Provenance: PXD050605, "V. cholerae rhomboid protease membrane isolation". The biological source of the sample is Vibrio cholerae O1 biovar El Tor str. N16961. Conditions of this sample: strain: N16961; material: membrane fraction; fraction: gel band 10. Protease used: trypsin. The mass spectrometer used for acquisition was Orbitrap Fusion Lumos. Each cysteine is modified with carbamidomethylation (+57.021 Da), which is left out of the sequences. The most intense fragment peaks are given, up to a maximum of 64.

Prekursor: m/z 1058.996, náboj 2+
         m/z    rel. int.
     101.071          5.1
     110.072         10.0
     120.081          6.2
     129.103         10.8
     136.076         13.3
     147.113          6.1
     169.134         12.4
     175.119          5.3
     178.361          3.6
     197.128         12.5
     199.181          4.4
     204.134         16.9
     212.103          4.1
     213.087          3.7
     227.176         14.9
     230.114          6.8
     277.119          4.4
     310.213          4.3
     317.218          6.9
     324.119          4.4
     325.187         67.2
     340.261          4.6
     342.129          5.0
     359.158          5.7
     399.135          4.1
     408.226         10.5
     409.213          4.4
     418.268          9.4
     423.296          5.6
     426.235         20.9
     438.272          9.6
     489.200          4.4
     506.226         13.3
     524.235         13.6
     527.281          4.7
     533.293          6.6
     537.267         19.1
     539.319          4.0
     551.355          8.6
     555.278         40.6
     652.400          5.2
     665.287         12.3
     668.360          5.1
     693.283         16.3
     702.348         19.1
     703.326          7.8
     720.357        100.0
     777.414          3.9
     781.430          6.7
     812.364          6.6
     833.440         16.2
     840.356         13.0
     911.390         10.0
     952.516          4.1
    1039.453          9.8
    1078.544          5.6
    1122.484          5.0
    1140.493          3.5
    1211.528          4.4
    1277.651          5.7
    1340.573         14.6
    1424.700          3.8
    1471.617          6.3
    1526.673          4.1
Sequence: [-17.0265]-QELSDHFAQTAEMLDTLGK
Assignment confidence: 0.99
Modifications: cyclisation to pyroglutamate on the N-terminus; Molecular formula: C91H141N23O33S; Theoretical neutral mass: 2115.9783 Da; Share of listed intensity explained: 28%; Species: Vibrio cholerae; Neutral mass: 2115.977 Da
Fragment annotation: y2 (204.13); b6 (693.28); b12 (1340.57); b7 (840.36); a6 (665.29); y1-H2O (129.10); immonium H (110.07); b8 (911.39); b9 (1039.45); y4 (418.27); y3 (317.22); y5 (533.29); b13 (1471.62); immonium F (120.08); y1 (147.11); y12 (1277.65); y10 (1078.54); immonium Q (101.07); b10-H2O (1122.48); b11 (1211.53); int EMLD (489.20); y7 (777.41); y13 (1424.70); a2 (213.09); b10 (1140.49)